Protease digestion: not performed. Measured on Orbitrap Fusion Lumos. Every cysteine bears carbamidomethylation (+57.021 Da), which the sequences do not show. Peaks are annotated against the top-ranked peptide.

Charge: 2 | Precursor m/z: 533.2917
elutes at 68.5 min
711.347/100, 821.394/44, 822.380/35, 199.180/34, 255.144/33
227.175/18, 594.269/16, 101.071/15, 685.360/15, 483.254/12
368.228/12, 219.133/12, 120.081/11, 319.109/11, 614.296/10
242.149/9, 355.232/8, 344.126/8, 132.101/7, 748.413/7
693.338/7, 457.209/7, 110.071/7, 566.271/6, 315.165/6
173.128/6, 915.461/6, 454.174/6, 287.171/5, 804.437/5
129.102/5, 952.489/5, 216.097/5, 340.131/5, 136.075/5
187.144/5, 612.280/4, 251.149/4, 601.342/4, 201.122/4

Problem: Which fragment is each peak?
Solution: 255.144 y2, 368.228 y3, 483.254 y4, 614.296 y5, 711.347 y6, 952.489 y8, 227.175 b2, 355.232 b3, 693.338 y6-H2O, 821.394 y7-H2O, 822.380 y7-NH3, 199.180 a2, 242.149 int. LQ, 251.149 int. IH, 344.126 int. PMD, 457.209 int. PMDI, 594.269 int. PMDIH, 101.071 immonium Q, 110.071 immonium H

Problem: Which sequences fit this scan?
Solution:
- ILQPMDIHV (99%)

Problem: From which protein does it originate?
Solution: Intermembrane lipid transfer protein VPS13C (VPS13C, Q709C8, Homo sapiens), residues 780 to 788.